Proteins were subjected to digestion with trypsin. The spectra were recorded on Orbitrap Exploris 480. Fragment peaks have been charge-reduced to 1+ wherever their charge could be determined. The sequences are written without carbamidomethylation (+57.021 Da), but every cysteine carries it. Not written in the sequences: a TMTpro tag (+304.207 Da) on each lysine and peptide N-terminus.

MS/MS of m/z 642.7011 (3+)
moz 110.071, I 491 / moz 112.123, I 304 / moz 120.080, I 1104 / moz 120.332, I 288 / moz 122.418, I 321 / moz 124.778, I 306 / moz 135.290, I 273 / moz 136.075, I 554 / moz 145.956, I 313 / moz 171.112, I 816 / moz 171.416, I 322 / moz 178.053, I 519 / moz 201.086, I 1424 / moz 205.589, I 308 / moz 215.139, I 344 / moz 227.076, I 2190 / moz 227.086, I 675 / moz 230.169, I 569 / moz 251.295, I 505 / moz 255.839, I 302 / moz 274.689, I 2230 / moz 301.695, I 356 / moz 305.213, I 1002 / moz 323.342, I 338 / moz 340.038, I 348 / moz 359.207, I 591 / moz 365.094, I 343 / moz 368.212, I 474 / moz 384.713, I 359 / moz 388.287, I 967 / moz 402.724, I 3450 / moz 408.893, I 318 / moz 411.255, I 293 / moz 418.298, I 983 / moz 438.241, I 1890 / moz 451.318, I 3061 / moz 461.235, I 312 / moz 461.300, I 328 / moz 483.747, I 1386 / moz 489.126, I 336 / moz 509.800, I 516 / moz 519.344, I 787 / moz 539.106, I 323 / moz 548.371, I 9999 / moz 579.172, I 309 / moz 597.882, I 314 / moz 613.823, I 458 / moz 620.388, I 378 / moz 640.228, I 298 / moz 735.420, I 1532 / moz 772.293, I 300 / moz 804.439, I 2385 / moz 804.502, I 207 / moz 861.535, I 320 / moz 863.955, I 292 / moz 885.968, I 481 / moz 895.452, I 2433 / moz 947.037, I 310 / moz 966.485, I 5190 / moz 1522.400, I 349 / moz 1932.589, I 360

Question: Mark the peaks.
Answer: 451.318 y1 +K, 548.371 y2 +P, 274.689 y2^2, 861.535 y5 +AEL, 418.298 b1 +L, 519.344 b2 +T, 620.388 b3 +T, 735.420 b4 +D, 895.452 b5 +C, 966.485 b6 +A, 171.112 internal AV, 201.086 internal AE, 305.213 tag ion

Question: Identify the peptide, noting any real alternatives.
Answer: LTTDCAVAELPK 99%

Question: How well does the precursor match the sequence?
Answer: Calculated m/z: 642.7002; error: +1.3 ppm.

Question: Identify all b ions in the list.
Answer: b1, b2, b3, b4, b5 and b6.